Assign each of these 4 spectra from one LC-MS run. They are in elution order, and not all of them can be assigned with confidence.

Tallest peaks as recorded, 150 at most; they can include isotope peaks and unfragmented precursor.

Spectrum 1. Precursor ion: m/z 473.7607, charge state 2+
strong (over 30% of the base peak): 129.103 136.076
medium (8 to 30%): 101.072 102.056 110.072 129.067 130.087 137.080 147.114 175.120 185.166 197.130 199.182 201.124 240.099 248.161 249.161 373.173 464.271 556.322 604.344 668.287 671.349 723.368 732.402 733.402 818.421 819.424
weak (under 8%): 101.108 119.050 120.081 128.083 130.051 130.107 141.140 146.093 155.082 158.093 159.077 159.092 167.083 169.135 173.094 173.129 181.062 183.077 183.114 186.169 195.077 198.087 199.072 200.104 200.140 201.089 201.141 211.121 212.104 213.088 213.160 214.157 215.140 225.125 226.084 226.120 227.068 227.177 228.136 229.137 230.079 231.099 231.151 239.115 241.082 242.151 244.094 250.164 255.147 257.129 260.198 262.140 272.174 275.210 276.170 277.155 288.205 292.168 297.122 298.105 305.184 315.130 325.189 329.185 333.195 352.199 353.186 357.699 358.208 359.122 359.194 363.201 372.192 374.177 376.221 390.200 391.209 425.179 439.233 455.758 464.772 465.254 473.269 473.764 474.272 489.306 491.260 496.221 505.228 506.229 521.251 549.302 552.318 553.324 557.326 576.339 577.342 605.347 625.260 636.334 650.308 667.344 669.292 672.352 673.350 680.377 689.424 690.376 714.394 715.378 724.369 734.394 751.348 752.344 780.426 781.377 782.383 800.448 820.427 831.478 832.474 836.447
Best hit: KFDGNLPR
How sure: 85%
Other possibilities: other [15%]
Precursor error: +3.8 ppm
Taxon: Candida albicans
Measured neutral mass: 945.507 Da
Interpreted peaks: 175.120 y1, 272.174 y2, 556.322 y5, 671.349 y6, 818.421 y7, 276.170 b2, 158.093 y1-NH3, 255.147 y2-NH3, 101.108 a1, 363.201 a3, 465.254 precursor-NH3++, 473.764 precursor++, 120.081 immonium F, 557.326 y5 isotope, 672.352 y6 isotope, 673.350 y6 2nd isotope, 819.424 y7 isotope, 820.427 y7 2nd isotope

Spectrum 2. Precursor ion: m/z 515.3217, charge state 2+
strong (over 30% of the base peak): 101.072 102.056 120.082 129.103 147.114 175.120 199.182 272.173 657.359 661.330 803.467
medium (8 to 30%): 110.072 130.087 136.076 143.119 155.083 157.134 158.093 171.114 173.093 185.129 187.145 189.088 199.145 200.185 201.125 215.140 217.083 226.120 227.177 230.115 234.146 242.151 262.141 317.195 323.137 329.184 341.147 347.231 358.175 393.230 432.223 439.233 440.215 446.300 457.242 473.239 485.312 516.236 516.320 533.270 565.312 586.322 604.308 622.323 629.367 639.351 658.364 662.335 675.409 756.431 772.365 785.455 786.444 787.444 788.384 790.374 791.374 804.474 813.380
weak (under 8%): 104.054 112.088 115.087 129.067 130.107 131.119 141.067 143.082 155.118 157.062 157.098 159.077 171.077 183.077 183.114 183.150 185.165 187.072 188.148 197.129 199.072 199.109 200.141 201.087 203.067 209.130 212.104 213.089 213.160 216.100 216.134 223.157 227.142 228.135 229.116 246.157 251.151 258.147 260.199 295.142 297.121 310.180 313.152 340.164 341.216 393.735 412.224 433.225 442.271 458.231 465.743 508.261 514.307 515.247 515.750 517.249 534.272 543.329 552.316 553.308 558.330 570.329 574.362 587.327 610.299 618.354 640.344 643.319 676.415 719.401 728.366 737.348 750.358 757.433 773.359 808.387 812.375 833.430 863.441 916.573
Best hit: IIQTQVISK
How sure: 99%
Precursor error: +5.7 ppm
Taxon: Candida albicans
Measured neutral mass: 1028.629 Da
Interpreted peaks: 147.114 y1, 234.146 y2, 347.231 y3, 446.300 y4, 574.362 y5, 675.409 y6, 803.467 y7, 227.177 b2, 129.103 y1-H2O, 130.087 y1-NH3, 216.134 y2-H2O, 215.140 y4-NH3++, 785.455 y7-H2O, 786.444 y7-NH3, 393.230 y7-H2O++, 199.182 a2, 329.184 int. TQV, 340.164 int. QTQ-H2O, 358.175 int. QTQ, 442.271 int. TQVI, 457.242 int. QTQV, 101.072 immonium Q, 130.107 y1-H2O isotope, 200.185 a2 isotope, 393.735 y7-H2O++ isotope, 676.415 y6 isotope, 787.444 y7-NH3 isotope, 804.474 y7 isotope

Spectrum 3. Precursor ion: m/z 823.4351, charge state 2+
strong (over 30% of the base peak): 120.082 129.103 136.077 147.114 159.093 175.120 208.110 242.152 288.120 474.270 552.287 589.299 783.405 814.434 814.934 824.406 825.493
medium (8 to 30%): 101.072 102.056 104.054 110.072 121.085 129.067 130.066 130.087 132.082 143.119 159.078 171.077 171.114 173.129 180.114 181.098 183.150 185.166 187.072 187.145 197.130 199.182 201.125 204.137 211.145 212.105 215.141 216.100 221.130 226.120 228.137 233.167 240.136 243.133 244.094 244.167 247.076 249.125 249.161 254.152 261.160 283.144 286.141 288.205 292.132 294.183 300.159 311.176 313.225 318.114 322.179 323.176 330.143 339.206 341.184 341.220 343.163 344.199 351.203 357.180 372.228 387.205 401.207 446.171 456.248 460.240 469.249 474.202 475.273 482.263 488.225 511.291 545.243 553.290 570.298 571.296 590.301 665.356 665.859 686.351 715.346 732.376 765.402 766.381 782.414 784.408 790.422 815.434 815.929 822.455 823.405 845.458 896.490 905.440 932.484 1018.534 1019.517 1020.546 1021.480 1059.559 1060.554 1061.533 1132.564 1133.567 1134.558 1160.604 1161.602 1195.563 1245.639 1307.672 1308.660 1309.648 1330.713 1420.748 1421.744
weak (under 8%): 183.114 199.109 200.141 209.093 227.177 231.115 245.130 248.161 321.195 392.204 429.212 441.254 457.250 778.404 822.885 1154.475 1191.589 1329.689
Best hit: TGEILAEGIDMAQVAK
How sure: 65%
Other possibilities: other [35%]
Measured neutral mass: 1644.856 Da
Interpreted peaks: 147.114 y1, 932.484 y9, 1061.533 y10, 1132.564 y11, 1245.639 y12, 159.078 b2, 288.120 b3, 401.207 b4, 129.103 y1-H2O, 130.087 y1-NH3, 200.141 y2-H2O, 201.125 y2-NH3, 814.434 precursor-H2O++, 101.072 immonium Q, 102.056 immonium E, 104.054 immonium M, 814.934 precursor-H2O++ isotope, 815.434 precursor-H2O++ 2nd isotope, 815.929 precursor-H2O++ 3rd isotope, 1133.567 y11 isotope

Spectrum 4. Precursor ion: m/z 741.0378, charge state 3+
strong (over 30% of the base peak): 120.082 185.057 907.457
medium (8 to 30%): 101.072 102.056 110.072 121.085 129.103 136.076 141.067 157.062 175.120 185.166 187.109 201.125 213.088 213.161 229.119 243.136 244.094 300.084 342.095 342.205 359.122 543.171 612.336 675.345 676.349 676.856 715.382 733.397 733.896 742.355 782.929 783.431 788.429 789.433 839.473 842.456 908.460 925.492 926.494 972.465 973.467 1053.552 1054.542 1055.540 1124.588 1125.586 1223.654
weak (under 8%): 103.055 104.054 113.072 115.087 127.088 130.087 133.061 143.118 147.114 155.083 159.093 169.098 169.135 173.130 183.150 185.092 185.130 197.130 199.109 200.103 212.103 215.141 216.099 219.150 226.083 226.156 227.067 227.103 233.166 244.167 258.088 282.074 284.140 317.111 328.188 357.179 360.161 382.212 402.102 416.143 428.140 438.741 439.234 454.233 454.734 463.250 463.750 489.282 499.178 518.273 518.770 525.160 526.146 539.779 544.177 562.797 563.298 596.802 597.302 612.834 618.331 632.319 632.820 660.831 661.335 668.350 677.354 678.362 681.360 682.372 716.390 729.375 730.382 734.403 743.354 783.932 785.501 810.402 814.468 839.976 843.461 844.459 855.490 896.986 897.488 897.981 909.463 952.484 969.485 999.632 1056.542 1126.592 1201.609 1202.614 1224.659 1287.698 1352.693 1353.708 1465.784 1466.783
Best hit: none found
Measured neutral mass: 2220.092 Da

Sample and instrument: Source species: Candida albicans. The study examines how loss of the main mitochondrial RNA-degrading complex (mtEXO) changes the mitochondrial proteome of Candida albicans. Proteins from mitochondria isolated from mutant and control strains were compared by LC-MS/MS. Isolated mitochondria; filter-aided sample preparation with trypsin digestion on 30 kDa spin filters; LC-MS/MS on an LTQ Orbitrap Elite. Experimental condition: material: isolated mitochondria; extract: FASP trypsin digest. The proteins had been digested by trypsin. Acquired on LTQ Orbitrap Elite with HCD.